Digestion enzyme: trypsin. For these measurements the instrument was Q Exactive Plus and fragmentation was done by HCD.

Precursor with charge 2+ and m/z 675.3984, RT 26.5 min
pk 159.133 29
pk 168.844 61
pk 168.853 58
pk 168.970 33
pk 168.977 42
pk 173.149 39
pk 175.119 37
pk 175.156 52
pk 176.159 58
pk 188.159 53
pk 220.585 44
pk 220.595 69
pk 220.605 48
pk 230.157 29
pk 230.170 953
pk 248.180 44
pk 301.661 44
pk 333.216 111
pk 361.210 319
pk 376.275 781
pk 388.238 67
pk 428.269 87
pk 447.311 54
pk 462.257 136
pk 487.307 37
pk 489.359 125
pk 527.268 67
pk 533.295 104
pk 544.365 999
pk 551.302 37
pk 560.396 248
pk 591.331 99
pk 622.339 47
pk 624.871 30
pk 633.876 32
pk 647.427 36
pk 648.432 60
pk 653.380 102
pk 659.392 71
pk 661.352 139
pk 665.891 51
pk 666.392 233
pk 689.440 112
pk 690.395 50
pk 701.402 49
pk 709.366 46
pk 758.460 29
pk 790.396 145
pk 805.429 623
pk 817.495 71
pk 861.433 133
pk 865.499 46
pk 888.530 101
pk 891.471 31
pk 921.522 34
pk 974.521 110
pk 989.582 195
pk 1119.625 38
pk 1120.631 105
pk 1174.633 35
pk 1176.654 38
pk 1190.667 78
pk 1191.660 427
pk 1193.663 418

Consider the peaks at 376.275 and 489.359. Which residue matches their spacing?
They sit 113.084 apart, and that matches leucine or isoleucine (L/I) (residue mass 113.084).

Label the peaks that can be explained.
[(376.275, "y1 +K(tmt)"), (489.359, "y2 +L"), (560.396, "y3 +A"), (689.440, "y4 +E"), (817.495, "y5 +Q"), (888.530, "y6 +A"), (989.582, "y7 +T"), (361.210, "b1 +(tmt)-M"), (462.257, "b2 +T"), (533.295, "b3 +A"), (661.352, "b4 +Q"), (790.396, "b5 +E"), (861.433, "b6 +A"), (974.521, "b7 +L"), (333.216, "a1"), (666.392, "precursor-H2O++"), (230.170, "cleaved tag")]

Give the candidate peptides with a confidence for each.
(tmt)-MTAQEALK(tmt) (0.99)
Another precursor seems to contribute: (tmt)-PTYVDPAK(tmt) (2+), giving b2 428.269, y2 447.311, y3 544.365, b3 591.331, y4 659.392, y5 758.460, b5 805.429, y6 921.522